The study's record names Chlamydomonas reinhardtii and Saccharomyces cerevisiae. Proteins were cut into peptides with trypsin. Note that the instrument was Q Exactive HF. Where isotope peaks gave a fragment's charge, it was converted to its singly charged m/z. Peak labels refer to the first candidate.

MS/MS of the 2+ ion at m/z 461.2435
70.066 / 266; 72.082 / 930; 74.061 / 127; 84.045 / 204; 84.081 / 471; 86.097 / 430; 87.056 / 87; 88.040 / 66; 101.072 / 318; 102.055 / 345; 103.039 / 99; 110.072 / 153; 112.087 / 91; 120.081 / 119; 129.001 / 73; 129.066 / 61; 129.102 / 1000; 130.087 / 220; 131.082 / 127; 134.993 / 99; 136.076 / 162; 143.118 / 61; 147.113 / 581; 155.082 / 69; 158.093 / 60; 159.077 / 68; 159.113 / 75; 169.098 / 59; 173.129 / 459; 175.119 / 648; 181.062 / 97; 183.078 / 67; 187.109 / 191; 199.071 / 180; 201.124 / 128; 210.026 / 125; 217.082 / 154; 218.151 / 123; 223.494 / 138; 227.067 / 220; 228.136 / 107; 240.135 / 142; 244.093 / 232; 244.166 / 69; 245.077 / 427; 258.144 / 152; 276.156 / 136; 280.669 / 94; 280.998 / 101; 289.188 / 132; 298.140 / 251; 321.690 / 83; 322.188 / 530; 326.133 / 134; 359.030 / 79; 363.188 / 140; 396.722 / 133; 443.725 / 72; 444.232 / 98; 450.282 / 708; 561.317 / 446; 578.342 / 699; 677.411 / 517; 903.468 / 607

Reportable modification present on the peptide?
No, there is none to report.

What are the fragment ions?
175.119 y1+, 322.188 y2+, 450.282 y3+, 578.342 y4+, 677.411 y5+, 396.722 y6++, 245.077 b2+, 158.093 y1-NH3+, 561.317 y4-NH3+, 227.067 b2-H2O+, 326.133 b3-H2O+, 102.055 a1+, 217.082 a2+, 228.136 int(VQ), 72.082 V immonium, 84.045 E-H2O immonium, 84.081 K-NH3 immonium, 88.040 D immonium, 101.072 Q immonium, 112.087 R-NH3 immonium, 120.081 F immonium

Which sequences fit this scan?
EDVQKFR (0.99)